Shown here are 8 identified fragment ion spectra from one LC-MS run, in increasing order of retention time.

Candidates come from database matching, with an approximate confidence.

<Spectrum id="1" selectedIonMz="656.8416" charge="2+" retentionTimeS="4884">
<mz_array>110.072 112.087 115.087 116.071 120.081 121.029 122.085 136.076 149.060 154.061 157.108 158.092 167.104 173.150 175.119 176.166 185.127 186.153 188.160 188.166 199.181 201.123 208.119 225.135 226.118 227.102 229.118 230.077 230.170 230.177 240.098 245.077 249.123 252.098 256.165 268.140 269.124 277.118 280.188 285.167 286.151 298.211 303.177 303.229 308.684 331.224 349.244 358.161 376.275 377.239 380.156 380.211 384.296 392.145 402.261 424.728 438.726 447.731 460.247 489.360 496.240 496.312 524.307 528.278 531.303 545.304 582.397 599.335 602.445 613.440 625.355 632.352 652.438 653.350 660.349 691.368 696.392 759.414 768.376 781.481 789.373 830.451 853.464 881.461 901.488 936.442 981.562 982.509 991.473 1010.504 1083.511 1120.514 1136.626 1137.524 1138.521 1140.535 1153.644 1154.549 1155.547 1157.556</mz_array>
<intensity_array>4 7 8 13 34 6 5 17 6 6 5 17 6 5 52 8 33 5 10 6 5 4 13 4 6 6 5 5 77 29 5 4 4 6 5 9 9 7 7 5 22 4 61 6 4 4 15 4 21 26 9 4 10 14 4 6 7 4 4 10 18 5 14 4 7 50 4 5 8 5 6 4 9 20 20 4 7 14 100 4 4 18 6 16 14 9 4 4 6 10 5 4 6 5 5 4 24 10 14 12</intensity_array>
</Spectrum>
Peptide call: [TMT6plex]-FFEDLEQR
How sure: very high
Alternatives: none in contention
Taxon: Homo sapiens
Neutral mass: 1311.669 Da
Peak identities: 112.087 -> imm R-17, 120.081 -> imm F, 157.108 -> y1-18, 158.092 -> y1-17, 175.119 -> y1, 230.170 -> cleaved tag, 285.167 -> y2-18, 286.151 -> y2-17, 303.177 -> y2, 349.244 -> a1, 358.161 -> int. EDL, 377.239 -> b1, 392.145 -> int. FED, 496.312 -> a2, 524.307 -> b2, 528.278 -> y4-17, 545.304 -> y4, 625.355 -> a3, 653.350 -> b3, 768.376 -> b4, 789.373 -> y6, 853.464 -> a5, 881.461 -> b5, 936.442 -> y7, 982.509 -> a6, 1010.504 -> b6

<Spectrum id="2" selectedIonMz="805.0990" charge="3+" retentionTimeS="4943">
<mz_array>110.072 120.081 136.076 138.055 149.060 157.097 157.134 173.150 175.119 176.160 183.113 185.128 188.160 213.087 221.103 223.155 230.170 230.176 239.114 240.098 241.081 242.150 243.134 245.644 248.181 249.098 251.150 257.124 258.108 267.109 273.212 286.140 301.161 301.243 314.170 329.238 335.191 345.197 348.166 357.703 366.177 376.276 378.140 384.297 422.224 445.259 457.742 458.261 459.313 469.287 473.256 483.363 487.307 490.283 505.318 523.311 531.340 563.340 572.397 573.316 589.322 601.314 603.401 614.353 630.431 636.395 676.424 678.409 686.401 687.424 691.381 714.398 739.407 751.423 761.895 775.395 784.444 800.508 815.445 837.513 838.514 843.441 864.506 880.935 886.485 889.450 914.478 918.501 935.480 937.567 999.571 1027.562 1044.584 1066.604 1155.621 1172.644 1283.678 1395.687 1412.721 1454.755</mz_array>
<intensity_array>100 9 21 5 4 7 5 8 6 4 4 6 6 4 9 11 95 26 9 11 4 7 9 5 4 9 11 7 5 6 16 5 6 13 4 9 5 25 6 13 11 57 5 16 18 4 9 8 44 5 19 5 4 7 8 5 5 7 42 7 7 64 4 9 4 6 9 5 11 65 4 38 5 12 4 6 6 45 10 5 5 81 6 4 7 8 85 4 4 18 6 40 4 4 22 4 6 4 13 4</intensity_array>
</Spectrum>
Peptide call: [TMT6plex]-DQQLEALQQEHLDLM[Oxidation]K[TMT6plex]
How sure: very high
Alternatives: none in contention
Taxon: Homo sapiens
Neutral mass: 2412.275 Da
Peak identities: 110.072 -> imm H, 157.134 -> int. AL-28, 185.128 -> int. AL, 223.155 -> int. HL-28, 230.170 -> cleaved tag, 239.114 -> int. EH-28, 240.098 -> int. QE-18, 242.150 -> int. QL, 243.134 -> int. LE, 249.098 -> int. EH-18, 251.150 -> int. HL, 257.124 -> int. QQ, 258.108 -> int. QE, 267.109 -> int. EH, 314.170 -> int. LEA, 345.197 -> b1, 366.177 -> int. HLD, 376.276 -> y1, 445.259 -> a2, 459.313 -> y2-64, 473.256 -> b2, 523.311 -> y2, 572.397 -> y3-64, 573.316 -> a3, 601.314 -> b3, 636.395 -> y3, 686.401 -> a4, 687.424 -> y4-64, 714.398 -> b4, 751.423 -> y4, 775.395 -> b11^2, 800.508 -> y5-64, 815.445 -> a5, 843.441 -> b5, 864.506 -> y5, 880.935 -> b13-17^2, 886.485 -> a6, 889.450 -> b13^2, 914.478 -> b6, 937.567 -> y6-64, 999.571 -> a7, 1027.562 -> b7, 1066.604 -> y7-64, 1155.621 -> b8, 1283.678 -> b9, 1395.687 -> b10-17, 1412.721 -> b10

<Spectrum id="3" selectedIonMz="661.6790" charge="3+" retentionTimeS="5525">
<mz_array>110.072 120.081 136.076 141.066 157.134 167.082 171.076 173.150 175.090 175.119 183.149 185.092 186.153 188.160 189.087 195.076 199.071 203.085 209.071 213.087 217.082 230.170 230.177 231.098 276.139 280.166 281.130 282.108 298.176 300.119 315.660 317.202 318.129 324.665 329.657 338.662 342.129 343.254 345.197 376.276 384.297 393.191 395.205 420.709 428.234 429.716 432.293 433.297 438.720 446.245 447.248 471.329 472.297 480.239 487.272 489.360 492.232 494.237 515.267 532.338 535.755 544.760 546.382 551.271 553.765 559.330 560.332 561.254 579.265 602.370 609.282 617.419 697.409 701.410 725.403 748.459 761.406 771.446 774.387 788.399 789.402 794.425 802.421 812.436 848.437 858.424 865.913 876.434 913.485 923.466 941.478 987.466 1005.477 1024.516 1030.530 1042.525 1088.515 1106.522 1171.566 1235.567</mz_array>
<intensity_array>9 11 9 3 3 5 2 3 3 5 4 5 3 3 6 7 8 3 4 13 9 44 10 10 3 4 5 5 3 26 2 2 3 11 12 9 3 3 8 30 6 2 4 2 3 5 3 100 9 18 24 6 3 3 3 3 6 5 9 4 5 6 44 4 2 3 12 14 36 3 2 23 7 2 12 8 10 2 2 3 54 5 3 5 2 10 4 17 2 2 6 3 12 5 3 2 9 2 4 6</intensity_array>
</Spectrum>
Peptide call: [TMT6plex]-DM[Oxidation]SPLSETEMALGK[TMT6plex]
How sure: very high
Alternatives: none in contention
Taxon: Homo sapiens
Neutral mass: 1982.015 Da
Peak identities: 167.082 -> int. SP-18, 175.090 -> int. MA-28, 185.092 -> int. SP, 189.087 -> int. SE-28, 199.071 -> int. SE-18, 203.085 -> int. MA, 213.087 -> int. ET-18, 217.082 -> int. SE, 230.170 -> cleaved tag, 231.098 -> int. ET, 280.166 -> int. SPL-18, 298.176 -> int. SPL, 300.119 -> int. SET-18, 317.202 -> a1, 318.129 -> int. SET, 345.197 -> b1, 376.276 -> y1, 428.234 -> b2-64, 433.297 -> y2, 492.232 -> b2, 515.267 -> b3-64, 546.382 -> y3, 551.271 -> a3, 561.254 -> b3-18, 579.265 -> b3, 617.419 -> y4, 725.403 -> b5-64, 748.459 -> y5, 761.406 -> a5, 789.402 -> b5, 812.436 -> b6-64, 848.437 -> a6, 858.424 -> b6-18, 876.434 -> b6, 941.478 -> b7-64, 987.466 -> b7-18, 1005.477 -> b7, 1042.525 -> b8-64, 1088.515 -> b8-18, 1106.522 -> b8, 1171.566 -> b9-64, 1235.567 -> b9

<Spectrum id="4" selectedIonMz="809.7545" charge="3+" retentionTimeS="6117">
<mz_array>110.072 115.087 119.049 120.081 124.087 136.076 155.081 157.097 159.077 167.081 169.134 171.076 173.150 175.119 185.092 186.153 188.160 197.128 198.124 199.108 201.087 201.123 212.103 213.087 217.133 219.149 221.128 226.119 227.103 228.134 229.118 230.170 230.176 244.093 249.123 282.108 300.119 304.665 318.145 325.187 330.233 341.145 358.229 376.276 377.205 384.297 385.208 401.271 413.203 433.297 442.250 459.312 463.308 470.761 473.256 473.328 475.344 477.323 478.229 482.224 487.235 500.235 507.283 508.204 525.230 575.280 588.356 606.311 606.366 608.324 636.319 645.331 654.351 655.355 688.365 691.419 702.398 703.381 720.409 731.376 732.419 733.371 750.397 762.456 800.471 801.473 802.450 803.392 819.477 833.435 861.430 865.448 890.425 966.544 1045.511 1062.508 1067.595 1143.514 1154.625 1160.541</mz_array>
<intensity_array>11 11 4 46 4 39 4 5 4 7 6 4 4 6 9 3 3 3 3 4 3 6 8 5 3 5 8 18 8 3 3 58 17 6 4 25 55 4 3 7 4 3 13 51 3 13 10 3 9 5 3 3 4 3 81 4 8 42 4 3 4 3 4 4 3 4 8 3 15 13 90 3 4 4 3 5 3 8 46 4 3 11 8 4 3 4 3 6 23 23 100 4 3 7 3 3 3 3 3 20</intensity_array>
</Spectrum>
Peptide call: [TMT6plex]-QDYPQPSDLSTFVNETK[TMT6plex]
How sure: very high
Alternatives: none in contention
Taxon: Homo sapiens
Neutral mass: 2426.242 Da
Peak identities: 120.081 -> imm F, 136.076 -> imm Y, 157.097 -> int. PS-28, 167.081 -> int. PS-18, 185.092 -> int. PS, 198.124 -> int. PQ-28, 201.123 -> int. LS, 221.128 -> int. TF-28, 226.119 -> int. PQ, 229.118 -> int. DL, 230.170 -> cleaved tag, 244.093 -> int. NE, 249.123 -> int. TF, 282.108 -> int. PSD-18, 300.119 -> int. PSD, 330.233 -> a1, 358.229 -> b1, 376.276 -> y1, 413.203 -> int. PSDL, 459.312 -> y2-18, 473.256 -> b2, 477.323 -> y2, 500.235 -> int. PSDLS, 525.230 -> int. PQPSD, 588.356 -> y3-18, 606.366 -> y3, 608.324 -> a3, 636.319 -> b3, 702.398 -> y4-18, 703.381 -> y4-17, 720.409 -> y4, 733.371 -> b4, 801.473 -> y5-18, 802.450 -> y5-17, 819.477 -> y5, 833.435 -> a5, 861.430 -> b5, 966.544 -> y6, 1045.511 -> b7, 1067.595 -> y7, 1143.514 -> b8-17, 1154.625 -> y8, 1160.541 -> b8

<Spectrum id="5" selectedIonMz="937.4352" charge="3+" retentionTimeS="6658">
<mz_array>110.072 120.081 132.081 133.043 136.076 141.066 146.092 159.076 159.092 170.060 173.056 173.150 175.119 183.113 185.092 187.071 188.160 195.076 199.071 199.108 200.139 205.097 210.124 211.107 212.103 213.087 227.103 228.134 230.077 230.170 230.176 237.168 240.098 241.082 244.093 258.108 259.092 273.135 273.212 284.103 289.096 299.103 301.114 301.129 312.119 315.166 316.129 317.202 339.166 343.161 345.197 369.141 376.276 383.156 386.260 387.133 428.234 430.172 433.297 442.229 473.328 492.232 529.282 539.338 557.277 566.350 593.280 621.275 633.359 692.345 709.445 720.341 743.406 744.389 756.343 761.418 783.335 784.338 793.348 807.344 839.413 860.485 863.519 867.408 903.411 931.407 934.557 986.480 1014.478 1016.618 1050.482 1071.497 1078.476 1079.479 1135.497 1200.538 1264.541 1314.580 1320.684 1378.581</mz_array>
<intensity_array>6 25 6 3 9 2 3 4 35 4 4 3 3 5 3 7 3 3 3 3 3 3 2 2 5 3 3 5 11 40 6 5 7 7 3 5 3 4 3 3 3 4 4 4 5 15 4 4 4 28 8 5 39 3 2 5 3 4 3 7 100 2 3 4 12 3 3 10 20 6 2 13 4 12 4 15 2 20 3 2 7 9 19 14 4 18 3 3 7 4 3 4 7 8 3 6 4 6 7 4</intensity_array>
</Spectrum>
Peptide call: [TMT6plex]-DM[Oxidation]EYFFGENWEEQVQC[Carbamidomethyl]PK[TMT6plex]
How sure: very high
Alternatives: none in contention
Taxon: Homo sapiens
Neutral mass: 2809.284 Da
Peak identities: 120.081 -> imm F, 133.043 -> imm C(cam), 136.076 -> imm Y, 159.076 -> int. GE-28, 159.092 -> imm W, 187.071 -> int. GE, 200.139 -> int. QV-28, 205.097 -> int. FG, 228.134 -> int. QV, 230.170 -> cleaved tag, 237.168 -> y2^2, 240.098 -> int. EQ-18, 241.082 -> int. EE-18, 244.093 -> int. EN, 258.108 -> int. EQ, 259.092 -> int. EE, 273.135 -> int. NW-28, 289.096 -> int. QC[Carbamidomethyl], 301.114 -> int. GEN, 301.129 -> int. NW, 316.129 -> int. WE, 317.202 -> a1, 345.197 -> b1, 376.276 -> y1, 428.234 -> b2-64, 430.172 -> int. ENW, 473.328 -> y2, 492.232 -> b2, 557.277 -> b3-64, 593.280 -> a3, 621.275 -> b3, 633.359 -> y3, 720.341 -> b4-64, 743.406 -> y4-18, 744.389 -> y4-17, 756.343 -> a4, 761.418 -> y4, 784.338 -> b4, 860.485 -> y5, 867.408 -> b5-64, 903.411 -> a5, 931.407 -> b5, 1014.478 -> b6-64, 1050.482 -> a6, 1071.497 -> b7-64, 1078.476 -> b6, 1079.479 -> b6 M+1, 1135.497 -> b7, 1200.538 -> b8-64, 1264.541 -> b8, 1314.580 -> b9-64, 1378.581 -> b9

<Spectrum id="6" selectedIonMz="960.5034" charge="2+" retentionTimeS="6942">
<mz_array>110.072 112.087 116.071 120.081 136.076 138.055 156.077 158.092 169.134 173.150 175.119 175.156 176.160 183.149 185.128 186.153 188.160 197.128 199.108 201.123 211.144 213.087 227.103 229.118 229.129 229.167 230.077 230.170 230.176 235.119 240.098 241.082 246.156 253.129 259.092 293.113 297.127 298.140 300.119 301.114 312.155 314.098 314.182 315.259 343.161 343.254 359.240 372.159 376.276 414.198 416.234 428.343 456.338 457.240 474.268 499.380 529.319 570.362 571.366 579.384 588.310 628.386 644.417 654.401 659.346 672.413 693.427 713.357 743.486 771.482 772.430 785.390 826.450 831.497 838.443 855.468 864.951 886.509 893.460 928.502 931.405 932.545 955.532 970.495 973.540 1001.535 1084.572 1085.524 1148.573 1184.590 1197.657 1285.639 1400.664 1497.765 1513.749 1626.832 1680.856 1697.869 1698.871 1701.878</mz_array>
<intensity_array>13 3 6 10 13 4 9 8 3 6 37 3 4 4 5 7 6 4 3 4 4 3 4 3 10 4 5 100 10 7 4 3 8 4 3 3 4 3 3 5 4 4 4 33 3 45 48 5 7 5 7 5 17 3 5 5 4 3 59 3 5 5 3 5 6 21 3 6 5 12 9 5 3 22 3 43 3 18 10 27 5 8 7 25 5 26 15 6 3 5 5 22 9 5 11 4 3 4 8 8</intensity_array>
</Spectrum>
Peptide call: [TMT6plex]-LLDTVDDM[Oxidation]LANDIAR
How sure: very high
Alternatives: none in contention
Taxon: Homo sapiens
Neutral mass: 1918.992 Da
Peak identities: 112.087 -> imm R-17, 158.092 -> y1-17, 175.119 -> y1, 229.129 -> y2-17, 230.170 -> cleaved tag, 246.156 -> y2, 301.114 -> int. AND, 315.259 -> a1, 343.161 -> int. NDI, 343.254 -> b1, 359.240 -> y3, 414.198 -> int. LAND, 428.343 -> a2, 456.338 -> b2, 457.240 -> y4-17, 474.268 -> y4, 571.366 -> b3, 588.310 -> y5, 644.417 -> a4, 654.401 -> b4-18, 659.346 -> y6, 672.413 -> b4, 743.486 -> a5, 771.482 -> b5, 772.430 -> y7, 855.468 -> y8-64, 886.509 -> b6, 928.502 -> prec-64^2, 970.495 -> y9-64, 973.540 -> a7, 1001.535 -> b7, 1084.572 -> b8-64, 1085.524 -> y10-64, 1148.573 -> b8, 1184.590 -> y11-64, 1197.657 -> b9-64, 1285.639 -> y12-64, 1400.664 -> y13-64, 1497.765 -> b12-64, 1513.749 -> y14-64

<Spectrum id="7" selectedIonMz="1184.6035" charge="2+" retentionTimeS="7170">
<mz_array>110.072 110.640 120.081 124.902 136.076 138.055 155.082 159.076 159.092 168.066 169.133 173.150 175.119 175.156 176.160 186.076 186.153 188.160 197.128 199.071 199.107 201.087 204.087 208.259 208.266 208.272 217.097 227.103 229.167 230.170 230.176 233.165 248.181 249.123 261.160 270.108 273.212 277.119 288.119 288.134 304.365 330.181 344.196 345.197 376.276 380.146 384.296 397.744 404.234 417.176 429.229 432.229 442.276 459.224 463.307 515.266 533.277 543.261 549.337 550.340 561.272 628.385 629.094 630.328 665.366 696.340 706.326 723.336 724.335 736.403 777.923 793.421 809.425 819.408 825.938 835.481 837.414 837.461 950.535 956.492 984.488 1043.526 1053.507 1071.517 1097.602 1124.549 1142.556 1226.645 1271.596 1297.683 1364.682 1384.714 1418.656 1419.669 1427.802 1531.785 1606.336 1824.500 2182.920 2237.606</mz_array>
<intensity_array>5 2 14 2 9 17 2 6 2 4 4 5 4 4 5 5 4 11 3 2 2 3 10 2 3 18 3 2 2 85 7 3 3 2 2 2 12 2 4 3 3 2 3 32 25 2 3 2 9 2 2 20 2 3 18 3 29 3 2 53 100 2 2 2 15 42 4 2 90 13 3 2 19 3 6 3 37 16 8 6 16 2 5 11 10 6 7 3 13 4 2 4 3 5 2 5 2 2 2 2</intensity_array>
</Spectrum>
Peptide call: [TMT6plex]-DSEYIFSAEFITADSSK[TMT6plex]
How sure: very high
Alternatives: none in contention
Taxon: Homo sapiens
Neutral mass: 2367.192 Da
Peak identities: 120.081 -> imm F, 136.076 -> imm Y, 159.076 -> int. SA, 201.087 -> int. AE, 230.170 -> cleaved tag, 233.165 -> int. IF-28, 249.123 -> int. EF-28, 261.160 -> int. IF, 270.108 -> int. SAE-18, 277.119 -> int. EF, 288.119 -> int. SAE, 345.197 -> b1, 376.276 -> y1, 380.146 -> int. SEY, 404.234 -> a2, 432.229 -> b2, 463.307 -> y2, 533.277 -> a3, 543.261 -> b3-18, 550.340 -> y3, 561.272 -> b3, 665.366 -> y4, 696.340 -> a4, 706.326 -> b4-18, 724.335 -> b4, 736.403 -> y5, 809.425 -> a5, 819.408 -> b5-18, 837.414 -> b5, 950.535 -> y7, 956.492 -> a6, 984.488 -> b6, 1043.526 -> a7, 1053.507 -> b7-18, 1071.517 -> b7, 1097.602 -> y8, 1124.549 -> b8-18, 1142.556 -> b8, 1226.645 -> y9, 1271.596 -> b9, 1297.683 -> y10, 1384.714 -> y11, 1418.656 -> b10, 1419.669 -> b10 M+1, 1531.785 -> y12

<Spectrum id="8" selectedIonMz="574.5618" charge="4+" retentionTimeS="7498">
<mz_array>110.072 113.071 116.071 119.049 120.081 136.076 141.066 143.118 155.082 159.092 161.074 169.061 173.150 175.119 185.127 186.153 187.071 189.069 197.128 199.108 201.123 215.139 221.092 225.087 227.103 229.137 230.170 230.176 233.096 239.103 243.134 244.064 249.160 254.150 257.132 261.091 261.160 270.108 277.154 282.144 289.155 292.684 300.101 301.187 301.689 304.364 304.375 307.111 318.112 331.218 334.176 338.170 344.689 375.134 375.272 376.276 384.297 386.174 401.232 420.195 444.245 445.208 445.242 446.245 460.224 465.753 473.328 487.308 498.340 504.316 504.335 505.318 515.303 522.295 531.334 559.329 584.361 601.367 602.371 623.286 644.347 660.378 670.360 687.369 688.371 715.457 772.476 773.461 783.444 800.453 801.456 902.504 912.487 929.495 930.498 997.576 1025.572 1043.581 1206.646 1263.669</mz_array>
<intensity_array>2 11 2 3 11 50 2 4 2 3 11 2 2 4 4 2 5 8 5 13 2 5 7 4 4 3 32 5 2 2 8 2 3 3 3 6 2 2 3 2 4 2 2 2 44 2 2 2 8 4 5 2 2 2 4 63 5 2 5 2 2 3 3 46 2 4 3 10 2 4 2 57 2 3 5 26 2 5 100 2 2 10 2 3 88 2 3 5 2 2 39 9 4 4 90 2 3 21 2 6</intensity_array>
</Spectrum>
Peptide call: [TMT6plex]-TDIELEIYGMEGIPEK[TMT6plex]
How sure: very high
Alternatives: none in contention
Taxon: Homo sapiens
Neutral mass: 2294.218 Da
Peak identities: 136.076 -> imm Y, 161.074 -> int. GM-28, 169.061 -> int. EG-18, 187.071 -> int. EG, 189.069 -> int. GM, 199.108 -> int. PE-28, 215.139 -> int. IE-28, 221.092 -> int. YG, 227.103 -> int. PE, 230.170 -> cleaved tag, 233.096 -> int. ME-28, 243.134 -> int. IE, 249.160 -> int. IY-28, 261.091 -> int. ME, 277.154 -> int. IY, 292.684 -> y3-18^2, 300.101 -> int. GME-18, 301.689 -> y3^2, 318.112 -> int. GME, 331.218 -> b1, 334.176 -> int. IYG, 375.134 -> int. GMEG, 376.276 -> y1, 446.245 -> b2, 487.308 -> y2-18, 505.318 -> y2, 531.334 -> a3, 559.329 -> b3, 584.361 -> y3-18, 602.371 -> y3, 660.378 -> a4, 670.360 -> b4-18, 688.371 -> b4, 715.457 -> y4, 772.476 -> y5, 773.461 -> a5, 783.444 -> b5-18, 801.456 -> b5, 902.504 -> a6, 912.487 -> b6-18, 930.498 -> b6, 1025.572 -> b7-18, 1043.581 -> b7, 1206.646 -> b8, 1263.669 -> b9

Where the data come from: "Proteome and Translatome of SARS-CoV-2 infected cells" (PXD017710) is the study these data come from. The sample was obtained from Homo sapiens. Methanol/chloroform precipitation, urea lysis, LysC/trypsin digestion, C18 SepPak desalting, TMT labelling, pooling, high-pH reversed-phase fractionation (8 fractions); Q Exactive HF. The sample: run type: fraction series; material: cells; fraction: 3. The proteins underwent trypsin digestion. Acquired on Q Exactive HF with HCD.